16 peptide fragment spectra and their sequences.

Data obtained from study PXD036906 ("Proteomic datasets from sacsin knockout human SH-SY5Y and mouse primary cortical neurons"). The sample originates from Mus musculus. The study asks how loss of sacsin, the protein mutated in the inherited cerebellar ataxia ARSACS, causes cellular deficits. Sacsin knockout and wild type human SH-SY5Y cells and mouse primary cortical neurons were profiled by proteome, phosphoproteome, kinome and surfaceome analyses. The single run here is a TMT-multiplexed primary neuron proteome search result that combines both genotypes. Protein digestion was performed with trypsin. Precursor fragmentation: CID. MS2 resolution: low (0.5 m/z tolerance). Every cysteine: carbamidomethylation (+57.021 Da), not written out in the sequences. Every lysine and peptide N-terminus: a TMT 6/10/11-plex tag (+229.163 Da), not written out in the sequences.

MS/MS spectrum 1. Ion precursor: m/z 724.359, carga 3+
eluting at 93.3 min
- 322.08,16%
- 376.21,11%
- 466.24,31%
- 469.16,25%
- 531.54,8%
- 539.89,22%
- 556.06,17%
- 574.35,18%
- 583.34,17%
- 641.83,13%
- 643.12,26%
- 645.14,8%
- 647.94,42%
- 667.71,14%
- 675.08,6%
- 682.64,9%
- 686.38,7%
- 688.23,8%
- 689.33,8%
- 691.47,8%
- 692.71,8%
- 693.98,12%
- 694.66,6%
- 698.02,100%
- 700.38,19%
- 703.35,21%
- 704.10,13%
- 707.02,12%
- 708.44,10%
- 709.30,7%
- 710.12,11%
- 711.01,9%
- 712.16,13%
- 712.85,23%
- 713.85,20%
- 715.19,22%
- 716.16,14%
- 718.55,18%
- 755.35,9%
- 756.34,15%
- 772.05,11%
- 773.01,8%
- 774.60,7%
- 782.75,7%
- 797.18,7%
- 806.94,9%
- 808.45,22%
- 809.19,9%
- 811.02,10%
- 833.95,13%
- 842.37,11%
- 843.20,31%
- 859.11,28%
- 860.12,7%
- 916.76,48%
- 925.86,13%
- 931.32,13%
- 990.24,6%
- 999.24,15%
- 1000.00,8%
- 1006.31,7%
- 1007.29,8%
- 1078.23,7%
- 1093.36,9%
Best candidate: SQSLTNAFSFSESSFFR
Match confidence: 0.99
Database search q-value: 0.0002
What each peak is: y_2+ 322.08, y_3+ 469.16, y_4+ 556.06, y_5+ 643.12, y_6+ 772.05, y_7+ 859.11, y_8+ 1006.31, y_9+ 1093.36, b_4+ 645.14, b_7+ 931.32, b_7++ 466.24, b_8+ 1078.23, b_8++ 539.89, b_9++ 583.34, b_11++ 700.38, b_13++ 808.45, b_9-H2O++ 574.35, b_10-H2O++ 647.94, b_15-H2O++ 916.76, b_6-NH3+ or b_14-H2O++ 843.20

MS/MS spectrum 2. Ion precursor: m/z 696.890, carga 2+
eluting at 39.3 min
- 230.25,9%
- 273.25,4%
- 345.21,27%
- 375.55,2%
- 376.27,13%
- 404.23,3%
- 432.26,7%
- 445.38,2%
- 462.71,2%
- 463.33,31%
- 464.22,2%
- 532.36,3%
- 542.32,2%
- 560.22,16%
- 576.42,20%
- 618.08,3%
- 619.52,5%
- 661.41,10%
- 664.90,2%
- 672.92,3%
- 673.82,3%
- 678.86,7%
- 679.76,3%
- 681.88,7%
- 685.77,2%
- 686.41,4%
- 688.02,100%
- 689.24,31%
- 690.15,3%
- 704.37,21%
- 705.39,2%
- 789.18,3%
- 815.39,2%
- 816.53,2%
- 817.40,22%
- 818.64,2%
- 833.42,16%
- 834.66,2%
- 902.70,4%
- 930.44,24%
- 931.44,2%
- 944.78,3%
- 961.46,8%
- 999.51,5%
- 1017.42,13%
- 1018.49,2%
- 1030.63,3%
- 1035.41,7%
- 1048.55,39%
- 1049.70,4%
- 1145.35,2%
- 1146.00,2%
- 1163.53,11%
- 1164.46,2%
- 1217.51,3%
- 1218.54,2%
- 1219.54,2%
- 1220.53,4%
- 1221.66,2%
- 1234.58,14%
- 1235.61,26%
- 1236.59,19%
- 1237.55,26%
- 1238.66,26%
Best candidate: DSQEQLSK
Match confidence: 0.99
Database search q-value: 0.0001
What each peak is: y_1+ 376.27, y_2+ 463.33, y_3+ 576.42, y_4+ 704.37, y_5+ 833.42, y_6+ 961.46, y_7+ 1048.55, b_1+ 345.21, b_2+ 432.26, b_3+ 560.22, b_5+ 817.40, b_6+ 930.44, b_7+ 1017.42, y_4-H2O+ 686.41, y_5-H2O+ 815.39, y_7-H2O+ 1030.63, b_7-H2O+ 999.51, a_2+ 404.23, a_3+ 532.36, a_4+ 661.41, precursor-H2O++ 688.02, y_2+ iso1 464.22, y_4+ iso1 705.39, b_6+ iso1 931.44, b_7+ iso1 1018.49, y_7+ iso1 1049.70

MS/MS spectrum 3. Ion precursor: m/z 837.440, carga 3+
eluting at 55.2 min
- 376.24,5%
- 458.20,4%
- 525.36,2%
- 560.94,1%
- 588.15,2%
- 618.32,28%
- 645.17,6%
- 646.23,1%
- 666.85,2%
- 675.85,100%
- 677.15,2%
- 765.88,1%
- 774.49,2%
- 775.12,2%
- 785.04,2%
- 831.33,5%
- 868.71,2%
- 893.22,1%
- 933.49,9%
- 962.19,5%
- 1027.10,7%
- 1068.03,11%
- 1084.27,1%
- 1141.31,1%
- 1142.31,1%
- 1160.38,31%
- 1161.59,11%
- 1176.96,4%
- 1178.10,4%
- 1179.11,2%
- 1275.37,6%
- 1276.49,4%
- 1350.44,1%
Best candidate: LDAYKADDPTMGEGPDK
Match confidence: 0.99
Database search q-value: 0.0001
What each peak is: y_1+ 376.24, y_4+ 645.17, y_9+ 1160.38, y_10+ 1275.37, y_15++ 1027.10, b_2+ 458.20, b_7++ 618.32, b_8++ 675.85, b_13++ 933.49, b_16++ 1068.03, y_4+ iso1 646.23, y_10+ iso1 1276.49

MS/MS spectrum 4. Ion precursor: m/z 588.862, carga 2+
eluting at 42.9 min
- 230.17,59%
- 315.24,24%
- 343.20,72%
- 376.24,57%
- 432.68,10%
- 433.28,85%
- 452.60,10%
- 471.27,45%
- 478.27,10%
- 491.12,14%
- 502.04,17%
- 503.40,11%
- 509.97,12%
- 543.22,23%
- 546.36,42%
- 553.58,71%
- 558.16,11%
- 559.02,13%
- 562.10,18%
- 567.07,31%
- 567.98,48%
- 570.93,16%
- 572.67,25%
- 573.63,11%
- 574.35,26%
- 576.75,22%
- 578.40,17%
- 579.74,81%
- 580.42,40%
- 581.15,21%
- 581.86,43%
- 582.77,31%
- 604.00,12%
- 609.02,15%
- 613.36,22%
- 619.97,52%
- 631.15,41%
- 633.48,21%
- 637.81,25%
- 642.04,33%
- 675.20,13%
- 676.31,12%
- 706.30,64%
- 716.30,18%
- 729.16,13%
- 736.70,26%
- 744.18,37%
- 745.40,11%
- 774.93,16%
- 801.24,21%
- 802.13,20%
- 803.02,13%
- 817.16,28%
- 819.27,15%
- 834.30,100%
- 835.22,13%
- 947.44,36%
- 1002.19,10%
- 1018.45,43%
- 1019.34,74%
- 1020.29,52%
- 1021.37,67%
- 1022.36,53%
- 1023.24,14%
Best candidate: IACGLGK
Match confidence: 0.85
Lower-ranked matches: none of these (confidence 0.15)
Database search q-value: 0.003
What each peak is: y_1+ 376.24, y_2+ 433.28, y_3+ 546.36, y_6+ 834.30, b_1+ 343.20, b_3+ 574.35, b_4+ 631.15, b_4-H2O+ 613.36, a_1+ 315.24, precursor-H2O++ 579.74, y_6+ iso1 835.22

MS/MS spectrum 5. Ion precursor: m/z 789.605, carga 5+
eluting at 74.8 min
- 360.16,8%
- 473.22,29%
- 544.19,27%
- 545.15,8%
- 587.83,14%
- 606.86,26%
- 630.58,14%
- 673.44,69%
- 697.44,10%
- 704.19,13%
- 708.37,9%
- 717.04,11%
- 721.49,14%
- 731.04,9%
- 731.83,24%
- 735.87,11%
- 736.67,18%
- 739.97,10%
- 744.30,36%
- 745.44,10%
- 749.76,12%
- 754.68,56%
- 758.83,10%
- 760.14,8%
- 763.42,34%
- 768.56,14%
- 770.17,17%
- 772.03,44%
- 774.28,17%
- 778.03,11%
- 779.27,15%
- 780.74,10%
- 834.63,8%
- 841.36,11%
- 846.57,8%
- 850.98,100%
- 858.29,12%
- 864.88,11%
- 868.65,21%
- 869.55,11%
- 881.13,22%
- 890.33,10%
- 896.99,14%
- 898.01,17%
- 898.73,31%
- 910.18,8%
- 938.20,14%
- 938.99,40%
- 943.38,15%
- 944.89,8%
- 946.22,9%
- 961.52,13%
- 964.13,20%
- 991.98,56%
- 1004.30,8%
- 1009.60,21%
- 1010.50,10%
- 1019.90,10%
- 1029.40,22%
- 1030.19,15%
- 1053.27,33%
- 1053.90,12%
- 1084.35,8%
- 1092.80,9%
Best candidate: THAIVISRPAWLWGAEMGANEHGVCIANEAINAR
Match confidence: 0.99
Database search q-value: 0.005
What each peak is: y_3+ 360.16, y_4+ 473.22, y_5+ 544.19, y_6+ 673.44, y_8+ 858.29, y_17++ 898.73, y_18++ 964.13, b_13++ 881.13, b_16++ 1009.60, b_25+++ 991.98, b_27+++ 1053.27, b_6-H2O+ 846.57, y_5+ iso1 545.15

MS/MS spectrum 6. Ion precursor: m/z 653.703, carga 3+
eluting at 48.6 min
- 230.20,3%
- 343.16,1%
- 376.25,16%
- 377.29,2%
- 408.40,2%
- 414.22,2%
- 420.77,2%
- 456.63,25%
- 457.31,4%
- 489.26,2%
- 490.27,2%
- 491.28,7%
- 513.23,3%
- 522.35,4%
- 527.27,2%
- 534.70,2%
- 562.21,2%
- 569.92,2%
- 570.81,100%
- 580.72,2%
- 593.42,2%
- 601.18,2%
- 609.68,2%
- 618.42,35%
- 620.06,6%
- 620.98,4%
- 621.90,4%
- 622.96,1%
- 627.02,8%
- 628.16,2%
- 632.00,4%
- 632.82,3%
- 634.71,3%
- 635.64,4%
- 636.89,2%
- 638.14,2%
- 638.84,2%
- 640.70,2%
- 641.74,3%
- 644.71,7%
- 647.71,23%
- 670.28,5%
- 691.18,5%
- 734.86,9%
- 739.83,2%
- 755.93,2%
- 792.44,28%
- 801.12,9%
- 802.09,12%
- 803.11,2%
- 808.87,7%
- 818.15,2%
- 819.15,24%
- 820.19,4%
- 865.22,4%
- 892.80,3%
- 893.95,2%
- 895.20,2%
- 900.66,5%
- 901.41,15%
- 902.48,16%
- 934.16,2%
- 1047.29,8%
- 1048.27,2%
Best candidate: IALRNDLDQAEDK
Match confidence: 0.99
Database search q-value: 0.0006
What each peak is: y_1+ 376.25, y_2+ 491.28, y_3+ 620.06, y_4+ 691.18, y_5+ 819.15, y_6+ 934.16, y_7+ 1047.29, y_9++ 638.84, y_12++ 808.87, b_2+ 414.22, b_6++ 456.63, b_7++ 513.23, b_8++ 570.81, b_9++ 634.71, b_10++ 670.28, b_11++ 734.86, b_12++ 792.44, y_5-H2O+ 801.12, y_5-NH3+ 802.09, precursor-H2O+++ 647.71, y_1+ iso1 377.29, y_5-NH3+ iso1 803.11, y_5+ iso1 820.19, y_7+ iso1 1048.27

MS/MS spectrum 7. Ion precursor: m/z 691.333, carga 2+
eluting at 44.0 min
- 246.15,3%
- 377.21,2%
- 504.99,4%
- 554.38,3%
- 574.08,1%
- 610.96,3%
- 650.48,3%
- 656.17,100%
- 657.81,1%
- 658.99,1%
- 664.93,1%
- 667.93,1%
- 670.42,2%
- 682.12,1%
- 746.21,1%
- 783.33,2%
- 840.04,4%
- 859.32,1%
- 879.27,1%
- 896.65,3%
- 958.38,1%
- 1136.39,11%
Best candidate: CIAGMCVDAR
Match confidence: 0.90
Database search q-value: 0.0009
What each peak is: y_2+ 246.15, b_8+ 1136.39

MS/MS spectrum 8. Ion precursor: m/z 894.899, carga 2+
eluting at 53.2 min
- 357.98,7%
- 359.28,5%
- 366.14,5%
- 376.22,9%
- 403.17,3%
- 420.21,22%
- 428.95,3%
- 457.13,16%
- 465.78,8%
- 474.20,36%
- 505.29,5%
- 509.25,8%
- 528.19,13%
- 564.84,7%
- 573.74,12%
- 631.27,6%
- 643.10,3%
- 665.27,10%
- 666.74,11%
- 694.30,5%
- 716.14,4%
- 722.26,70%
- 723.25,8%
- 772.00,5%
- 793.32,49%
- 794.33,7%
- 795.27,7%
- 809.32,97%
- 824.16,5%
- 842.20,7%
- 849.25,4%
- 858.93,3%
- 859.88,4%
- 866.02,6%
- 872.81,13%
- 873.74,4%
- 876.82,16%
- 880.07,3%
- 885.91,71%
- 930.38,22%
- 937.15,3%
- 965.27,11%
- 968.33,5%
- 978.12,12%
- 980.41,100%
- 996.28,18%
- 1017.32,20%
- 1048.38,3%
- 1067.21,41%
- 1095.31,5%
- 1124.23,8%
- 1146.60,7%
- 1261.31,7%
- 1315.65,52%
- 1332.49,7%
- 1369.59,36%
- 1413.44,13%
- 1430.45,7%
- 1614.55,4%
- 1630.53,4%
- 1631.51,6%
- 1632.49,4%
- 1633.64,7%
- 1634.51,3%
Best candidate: EDGYDGVTSTDNMR
Match confidence: 0.99
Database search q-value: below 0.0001
What each peak is: y_3+ 420.21, y_6+ 723.25, y_9+ 980.41, y_10+ 1095.31, y_12+ 1315.65, y_13+ 1430.45, b_1+ 359.28, b_2+ 474.20, b_4+ 694.30, b_5+ 809.32, b_7+ 965.27, b_11+ 1369.59, b_13+ 1614.55, y_3-NH3+ 403.17, y_13-NH3+ 1413.44, b_2-NH3+ 457.13, b_8-H2O+ 1048.38, precursor-H2O++ 885.91

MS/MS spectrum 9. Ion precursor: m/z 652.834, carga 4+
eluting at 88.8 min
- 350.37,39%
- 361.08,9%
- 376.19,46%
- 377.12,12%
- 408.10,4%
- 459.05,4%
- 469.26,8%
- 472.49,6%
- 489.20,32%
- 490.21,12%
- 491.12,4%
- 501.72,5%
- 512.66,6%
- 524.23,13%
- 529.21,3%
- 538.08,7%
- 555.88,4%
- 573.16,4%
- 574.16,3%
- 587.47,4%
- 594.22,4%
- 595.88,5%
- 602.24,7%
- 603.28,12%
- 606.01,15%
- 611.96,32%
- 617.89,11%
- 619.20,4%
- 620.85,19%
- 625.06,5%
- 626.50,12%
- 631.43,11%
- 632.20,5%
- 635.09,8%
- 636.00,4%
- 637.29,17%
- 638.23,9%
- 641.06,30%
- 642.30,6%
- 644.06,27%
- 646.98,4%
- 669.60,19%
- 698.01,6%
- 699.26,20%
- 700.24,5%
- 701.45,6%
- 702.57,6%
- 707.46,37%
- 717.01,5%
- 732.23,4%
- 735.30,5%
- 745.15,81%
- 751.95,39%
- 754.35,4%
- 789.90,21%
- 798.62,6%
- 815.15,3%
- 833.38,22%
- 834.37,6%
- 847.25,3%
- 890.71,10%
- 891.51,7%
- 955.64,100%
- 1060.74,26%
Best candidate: LFHEDGECWVYDEPLLK
Match confidence: 0.99
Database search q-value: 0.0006
What each peak is: y_1+ 376.19, y_2+ 489.20, y_3+ 602.24, y_4+ 699.26, y_4++ 350.37, y_8++ 603.28, b_10++ 751.95, b_11++ 833.38, b_12++ 890.71, b_13++ 955.64, b_15++ 1060.74, y_1+ iso1 377.12, y_4+ iso1 700.24

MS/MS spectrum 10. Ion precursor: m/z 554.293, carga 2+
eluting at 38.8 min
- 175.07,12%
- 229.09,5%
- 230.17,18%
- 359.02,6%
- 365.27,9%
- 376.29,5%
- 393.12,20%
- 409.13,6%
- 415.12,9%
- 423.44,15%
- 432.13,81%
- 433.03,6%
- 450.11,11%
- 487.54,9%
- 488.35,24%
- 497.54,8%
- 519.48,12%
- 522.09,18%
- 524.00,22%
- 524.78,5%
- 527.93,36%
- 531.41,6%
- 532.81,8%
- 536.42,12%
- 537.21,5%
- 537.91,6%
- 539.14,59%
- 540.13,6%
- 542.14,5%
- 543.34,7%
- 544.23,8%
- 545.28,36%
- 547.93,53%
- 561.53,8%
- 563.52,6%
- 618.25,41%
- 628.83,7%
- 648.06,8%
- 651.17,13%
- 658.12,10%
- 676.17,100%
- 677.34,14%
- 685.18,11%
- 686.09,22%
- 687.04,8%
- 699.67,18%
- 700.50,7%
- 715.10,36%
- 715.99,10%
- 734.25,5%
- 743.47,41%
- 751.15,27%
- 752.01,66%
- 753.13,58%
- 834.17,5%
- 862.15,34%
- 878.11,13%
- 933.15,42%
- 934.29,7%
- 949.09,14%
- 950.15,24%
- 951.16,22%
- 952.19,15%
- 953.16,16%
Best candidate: YGPEWAR
Match confidence: 0.99
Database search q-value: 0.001
What each peak is: y_1+ 175.07, y_3+ 432.13, y_5+ 658.12, y_6+ 715.10, b_1+ 393.12, b_2+ 450.11, b_4+ 676.17, b_5+ 862.15, b_6+ 933.15, y_2-NH3+ 229.09, y_3-NH3+ 415.12, a_5+ 834.17, precursor-H2O++ 545.28, y_3+ iso1 433.03, b_4+ iso1 677.34, y_6+ iso1 715.99, b_6+ iso1 934.29

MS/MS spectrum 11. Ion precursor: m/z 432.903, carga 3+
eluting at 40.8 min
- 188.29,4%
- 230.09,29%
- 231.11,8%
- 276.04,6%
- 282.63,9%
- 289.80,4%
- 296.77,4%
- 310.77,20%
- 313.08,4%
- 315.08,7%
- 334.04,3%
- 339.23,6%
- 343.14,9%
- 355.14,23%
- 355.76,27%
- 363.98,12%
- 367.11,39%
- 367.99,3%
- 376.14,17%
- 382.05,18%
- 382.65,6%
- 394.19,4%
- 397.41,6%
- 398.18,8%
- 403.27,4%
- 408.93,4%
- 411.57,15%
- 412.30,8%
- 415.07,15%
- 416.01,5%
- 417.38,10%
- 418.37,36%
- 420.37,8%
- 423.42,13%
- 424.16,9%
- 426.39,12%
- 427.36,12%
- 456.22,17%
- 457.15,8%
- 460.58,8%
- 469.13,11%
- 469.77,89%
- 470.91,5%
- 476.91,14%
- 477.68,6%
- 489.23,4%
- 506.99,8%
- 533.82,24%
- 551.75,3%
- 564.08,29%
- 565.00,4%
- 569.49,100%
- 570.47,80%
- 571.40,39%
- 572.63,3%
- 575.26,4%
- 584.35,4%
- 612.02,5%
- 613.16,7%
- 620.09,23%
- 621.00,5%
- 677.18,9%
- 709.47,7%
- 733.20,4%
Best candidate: NYLLQCTR
Match confidence: 0.85
Lower-ranked matches: none of these (confidence 0.15)
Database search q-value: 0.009
What each peak is: y_2+ 276.04, y_4+ 564.08, y_4++ 282.63, y_5+ 677.18, y_5++ 339.23, b_4++ 367.11, b_2-H2O+ 489.23, y_4+ iso1 565.00

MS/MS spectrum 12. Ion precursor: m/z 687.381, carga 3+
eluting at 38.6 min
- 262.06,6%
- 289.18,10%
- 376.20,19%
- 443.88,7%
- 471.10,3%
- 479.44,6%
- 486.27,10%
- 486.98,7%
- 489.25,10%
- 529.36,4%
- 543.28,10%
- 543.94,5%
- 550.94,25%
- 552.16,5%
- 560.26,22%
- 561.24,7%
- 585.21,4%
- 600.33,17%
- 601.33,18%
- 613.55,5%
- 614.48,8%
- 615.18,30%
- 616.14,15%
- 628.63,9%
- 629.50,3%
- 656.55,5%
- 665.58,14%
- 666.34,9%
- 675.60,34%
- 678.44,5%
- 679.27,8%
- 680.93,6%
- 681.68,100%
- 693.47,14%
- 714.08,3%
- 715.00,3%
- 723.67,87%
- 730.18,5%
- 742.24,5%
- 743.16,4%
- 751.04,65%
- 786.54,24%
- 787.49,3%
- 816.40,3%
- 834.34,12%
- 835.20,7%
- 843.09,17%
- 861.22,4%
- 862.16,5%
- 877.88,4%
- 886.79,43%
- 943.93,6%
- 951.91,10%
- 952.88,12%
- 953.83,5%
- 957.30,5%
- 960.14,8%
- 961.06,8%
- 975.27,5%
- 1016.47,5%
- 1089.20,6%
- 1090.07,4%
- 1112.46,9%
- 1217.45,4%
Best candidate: RLGCVAAQNGEDAIK
Match confidence: 0.99
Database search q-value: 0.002
What each peak is: y_1+ 376.20, y_2+ 489.25, y_3+ 560.26, y_4+ 675.60, b_6++ 443.88, b_9++ 600.33, b_10++ 628.63, b_11++ 693.47, b_12++ 751.04, b_13++ 786.54, b_14++ 843.09, b_14-NH3++ or b_14-H2O++ 834.34, precursor-H2O+++ 681.68, y_3+ iso1 561.24

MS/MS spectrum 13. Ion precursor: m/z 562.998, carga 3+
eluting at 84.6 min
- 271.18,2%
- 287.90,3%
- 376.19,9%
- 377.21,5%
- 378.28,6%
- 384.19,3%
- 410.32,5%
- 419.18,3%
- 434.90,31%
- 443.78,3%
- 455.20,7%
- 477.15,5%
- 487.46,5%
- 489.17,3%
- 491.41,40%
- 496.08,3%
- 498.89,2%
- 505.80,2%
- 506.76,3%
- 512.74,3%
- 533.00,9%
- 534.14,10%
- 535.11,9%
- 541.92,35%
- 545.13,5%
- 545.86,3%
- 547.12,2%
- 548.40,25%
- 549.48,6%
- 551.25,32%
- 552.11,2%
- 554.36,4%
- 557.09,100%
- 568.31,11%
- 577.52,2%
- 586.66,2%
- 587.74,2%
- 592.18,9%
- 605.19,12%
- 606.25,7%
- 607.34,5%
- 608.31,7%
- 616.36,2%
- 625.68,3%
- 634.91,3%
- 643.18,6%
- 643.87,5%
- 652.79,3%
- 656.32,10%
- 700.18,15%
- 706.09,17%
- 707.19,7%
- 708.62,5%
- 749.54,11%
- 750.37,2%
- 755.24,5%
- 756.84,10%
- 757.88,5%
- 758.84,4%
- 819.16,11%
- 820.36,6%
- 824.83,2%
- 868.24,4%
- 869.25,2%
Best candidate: LVQQGLLTADMLR
Match confidence: 0.99
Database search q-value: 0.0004
What each peak is: y_2+ 287.90, y_3+ 419.18, y_4+ 534.14, y_5+ 605.19, y_6+ 706.09, y_7+ 819.16, b_5+ 755.24, b_6++ 434.90, b_7++ 491.41, b_8++ 541.92, b_11++ 700.18, b_12++ 756.84, b_8-H2O++ 533.00, b_9-H2O++ 568.31, precursor-H2O+++ 557.09, y_6+ iso1 707.19

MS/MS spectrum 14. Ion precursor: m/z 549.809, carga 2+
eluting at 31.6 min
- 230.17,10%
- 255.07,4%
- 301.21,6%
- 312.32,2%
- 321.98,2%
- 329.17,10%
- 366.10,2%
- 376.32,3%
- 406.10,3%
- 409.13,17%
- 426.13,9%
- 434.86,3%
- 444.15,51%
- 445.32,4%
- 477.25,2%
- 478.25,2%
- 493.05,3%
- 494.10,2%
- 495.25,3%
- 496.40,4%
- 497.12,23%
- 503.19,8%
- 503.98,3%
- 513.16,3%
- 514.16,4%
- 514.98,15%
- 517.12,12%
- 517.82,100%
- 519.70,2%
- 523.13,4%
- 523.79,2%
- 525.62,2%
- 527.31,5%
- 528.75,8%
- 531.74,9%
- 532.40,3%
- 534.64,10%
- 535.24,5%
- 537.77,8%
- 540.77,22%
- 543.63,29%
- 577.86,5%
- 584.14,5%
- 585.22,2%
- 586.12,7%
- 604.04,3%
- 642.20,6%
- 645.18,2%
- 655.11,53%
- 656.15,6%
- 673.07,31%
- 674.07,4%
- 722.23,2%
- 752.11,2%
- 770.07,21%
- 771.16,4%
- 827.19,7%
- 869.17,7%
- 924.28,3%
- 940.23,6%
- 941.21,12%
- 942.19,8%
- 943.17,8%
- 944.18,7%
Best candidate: VDAASPGPR
Match confidence: 0.99
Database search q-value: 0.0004
What each peak is: y_5+ 513.16, y_6+ 584.14, y_7+ 655.11, b_2+ 444.15, b_3+ 514.98, b_4+ 586.12, b_5+ 673.07, b_7+ 827.19, b_8+ 924.28, y_4-NH3+ 409.13, b_3-H2O+ 497.12, b_1+ or y_3+ 329.17, y_4+ or b_2-H2O+ 426.13, y_8+ or b_6+ 770.07, precursor-H2O++ 540.77, b_2+ iso1 445.32, y_6+ iso1 585.22, y_7+ iso1 656.15, b_5+ iso1 674.07

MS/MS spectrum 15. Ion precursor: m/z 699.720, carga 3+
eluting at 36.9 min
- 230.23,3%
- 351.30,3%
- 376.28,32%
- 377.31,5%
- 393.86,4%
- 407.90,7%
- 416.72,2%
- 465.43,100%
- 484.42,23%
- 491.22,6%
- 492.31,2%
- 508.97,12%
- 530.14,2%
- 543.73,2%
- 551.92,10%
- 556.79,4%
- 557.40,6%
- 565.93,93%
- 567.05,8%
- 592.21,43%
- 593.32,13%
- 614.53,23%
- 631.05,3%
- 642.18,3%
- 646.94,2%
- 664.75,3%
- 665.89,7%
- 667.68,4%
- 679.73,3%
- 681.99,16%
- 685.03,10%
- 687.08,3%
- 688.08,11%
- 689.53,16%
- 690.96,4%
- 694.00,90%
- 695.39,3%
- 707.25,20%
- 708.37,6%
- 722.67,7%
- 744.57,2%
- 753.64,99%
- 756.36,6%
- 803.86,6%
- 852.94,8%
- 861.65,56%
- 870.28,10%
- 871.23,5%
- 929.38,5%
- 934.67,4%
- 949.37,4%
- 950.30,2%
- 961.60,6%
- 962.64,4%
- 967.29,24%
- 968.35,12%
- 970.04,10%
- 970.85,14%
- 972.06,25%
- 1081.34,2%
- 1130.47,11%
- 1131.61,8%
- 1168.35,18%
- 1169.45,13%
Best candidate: KNIDSNPYDTDK
Match confidence: 0.99
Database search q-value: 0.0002
What each peak is: y_1+ 376.28, y_2+ 491.22, y_3+ 592.21, y_4+ 707.25, y_5+ 870.28, y_6+ 967.29, y_6++ 484.42, y_7+ 1081.34, y_8+ 1168.35, y_9++ 642.18, b_2++ 351.30, b_4+ 929.38, b_4++ 465.43, b_5++ 508.97, b_6+ 1130.47, b_6++ 565.93, b_7++ 614.53, b_9++ 753.64, b_10++ 803.86, b_11++ 861.65, y_6-H2O+ 949.37, y_1+ iso1 377.31, y_2+ iso1 492.31, y_3+ iso1 593.32, y_4+ iso1 708.37, y_5+ iso1 871.23, y_6+ iso1 968.35, b_6+ iso1 1131.61, y_8+ iso1 1169.45

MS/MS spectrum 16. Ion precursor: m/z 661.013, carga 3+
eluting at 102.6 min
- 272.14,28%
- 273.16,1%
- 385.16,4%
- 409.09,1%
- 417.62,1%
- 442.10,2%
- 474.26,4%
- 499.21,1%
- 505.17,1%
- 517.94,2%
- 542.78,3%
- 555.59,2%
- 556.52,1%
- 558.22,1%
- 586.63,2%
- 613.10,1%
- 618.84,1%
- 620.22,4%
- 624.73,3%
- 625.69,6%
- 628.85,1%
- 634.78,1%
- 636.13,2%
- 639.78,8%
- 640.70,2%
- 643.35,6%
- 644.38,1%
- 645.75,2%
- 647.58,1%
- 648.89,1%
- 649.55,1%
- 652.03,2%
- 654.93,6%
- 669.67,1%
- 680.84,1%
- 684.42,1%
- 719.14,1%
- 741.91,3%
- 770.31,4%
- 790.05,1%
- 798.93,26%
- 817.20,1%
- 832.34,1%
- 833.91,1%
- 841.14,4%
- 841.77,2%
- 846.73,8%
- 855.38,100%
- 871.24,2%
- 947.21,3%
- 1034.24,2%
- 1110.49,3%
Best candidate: QTVEFLYEENGGIPR
Match confidence: 0.99
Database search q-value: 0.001
What each peak is: y_2+ 272.14, y_3+ 385.16, y_9+ 1034.24, b_6+ 947.21, b_7+ 1110.49, b_7++ 555.59, b_8++ 620.22, b_10++ 741.91, b_11++ 770.31, b_12++ 798.93, b_13++ 855.38, b_13-H2O++ or b_13-NH3++ 846.73, precursor-H2O+++ 654.93